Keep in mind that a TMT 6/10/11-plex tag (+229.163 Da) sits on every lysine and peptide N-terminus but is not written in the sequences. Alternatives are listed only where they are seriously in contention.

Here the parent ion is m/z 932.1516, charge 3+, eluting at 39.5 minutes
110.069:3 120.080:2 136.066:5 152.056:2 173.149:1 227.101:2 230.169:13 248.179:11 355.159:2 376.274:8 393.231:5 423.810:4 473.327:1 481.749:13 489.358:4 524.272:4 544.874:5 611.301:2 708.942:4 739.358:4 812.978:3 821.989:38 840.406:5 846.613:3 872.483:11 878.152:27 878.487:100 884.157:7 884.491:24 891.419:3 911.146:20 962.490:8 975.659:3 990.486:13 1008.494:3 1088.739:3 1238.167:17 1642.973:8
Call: YMSQM(ox)S(ph)VPEQAELEKLK, probability 99%
Formula: C111[13C]12H204N24[15N]3O39PS2 | Mass error: +1.0 ppm | Share of listed intensity explained: 29% | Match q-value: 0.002 | Protein: Pericentriolar material 1 protein (PCM1, Q15154) | Protein positions: 88-104 | Taxon: Homo sapiens | Observed mass: 2793.433 Da
Matched peaks: {"y1": 376.274, "y2": 489.358, "y3": 846.613, "y3++": 423.810, "y4": 975.659, "y5": 1088.739, "y5++": 544.874, "y8++": 708.942, "y10": 1642.973, "y10++": 821.989, "b1": 393.231, "b2": 524.272, "b3": 611.301, "b4": 739.358, "y10-H2O++": 812.978, "internal PEQ": 355.159, "tag ion": 230.169}

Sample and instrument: Sample organism: Homo sapiens. Experimental condition: strain: NCI-H1155; material: cells; health: lung cancer cell line; dose: 1 µM; time: 3 h; extract: IMAC phosphopeptide enrichment; tmt channels: DMSO vehicle, foretinib, cabozantinib (duplicates each). The digesting enzyme was trypsin. These spectra were measured on Q Exactive.